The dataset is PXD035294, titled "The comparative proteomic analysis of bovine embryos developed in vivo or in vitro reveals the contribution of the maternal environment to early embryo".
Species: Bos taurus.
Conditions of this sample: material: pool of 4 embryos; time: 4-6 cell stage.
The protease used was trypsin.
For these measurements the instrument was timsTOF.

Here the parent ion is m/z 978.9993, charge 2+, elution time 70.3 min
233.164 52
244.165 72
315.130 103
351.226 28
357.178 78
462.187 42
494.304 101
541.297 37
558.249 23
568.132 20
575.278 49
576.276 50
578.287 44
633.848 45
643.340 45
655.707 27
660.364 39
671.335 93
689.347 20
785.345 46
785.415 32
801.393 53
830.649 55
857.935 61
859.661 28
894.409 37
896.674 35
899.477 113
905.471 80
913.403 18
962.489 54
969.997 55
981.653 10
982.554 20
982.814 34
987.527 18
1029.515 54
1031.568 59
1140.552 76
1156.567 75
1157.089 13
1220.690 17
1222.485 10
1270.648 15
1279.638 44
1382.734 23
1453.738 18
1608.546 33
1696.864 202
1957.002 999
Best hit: FLANEILQENYQHLPK, 0.99
Modifications: none | Molecular formula: C90H137N23O26 | Theoretical neutral mass: 1956.0105 Da | Intensity explained: 62% | Protein's organism: Bos taurus | Measured neutral mass: 1955.984 Da | Residues the ladder does not order: A3-E5, Q8-E9, Y11-Q12, H13-L14, P15-K16
Labelled peaks:
233.16	a2
244.17	y2
315.13	internal-ANE
494.30	y4
558.25	b5-NH3
575.28	b5
671.34	b6-NH3
785.42	y6
899.48	y7
905.47	y15++
970.00	parent-H2O++
1156.57	y9
1382.73	y11
1696.86	y14
1957.00	parent